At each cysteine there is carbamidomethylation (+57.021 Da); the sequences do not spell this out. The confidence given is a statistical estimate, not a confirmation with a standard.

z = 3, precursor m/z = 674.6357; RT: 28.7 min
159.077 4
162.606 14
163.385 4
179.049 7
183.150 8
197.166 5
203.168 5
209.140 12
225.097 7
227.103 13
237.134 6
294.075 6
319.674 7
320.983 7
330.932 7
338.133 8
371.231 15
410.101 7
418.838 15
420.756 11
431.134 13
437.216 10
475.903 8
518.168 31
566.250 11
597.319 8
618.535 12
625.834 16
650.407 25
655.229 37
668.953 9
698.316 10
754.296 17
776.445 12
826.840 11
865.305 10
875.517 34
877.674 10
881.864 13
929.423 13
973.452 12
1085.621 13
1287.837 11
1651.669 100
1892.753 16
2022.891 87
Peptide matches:
1. KIEPELQDDAEVHSHDC [confident]
Molecular formula: C83H128N24O33S | Theoretical neutral mass: 2020.8796 Da | Precursor mass error: +2.8 ppm | Cleavages seen: 8 of 16 | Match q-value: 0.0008 | Cleavage: one end was not made by the enzyme | Residues whose order the peaks leave open: K1-E3, P4-E5, L6-E11
Explained peaks: 179.049 -> y1 | 294.075 -> y2 | 431.134 -> y3 | 518.168 -> y4 | 655.229 -> y5 | 754.296 -> y6 | 1651.669 -> y14 | 371.231 -> b3 | 597.319 -> b5 | 881.864 -> y15-H2O++ | 668.953 -> p-NH3+++ | 437.216 -> int AEVH

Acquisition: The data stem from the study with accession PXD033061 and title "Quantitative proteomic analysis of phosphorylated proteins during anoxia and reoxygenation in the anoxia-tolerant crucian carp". The sample analysed here came from Carassius carassius. The sample: material: brain; extract: phosphopeptides (TiO2 enrichment). Proteolysis was carried out with trypsin. What were the spectra measured on? Q Exactive.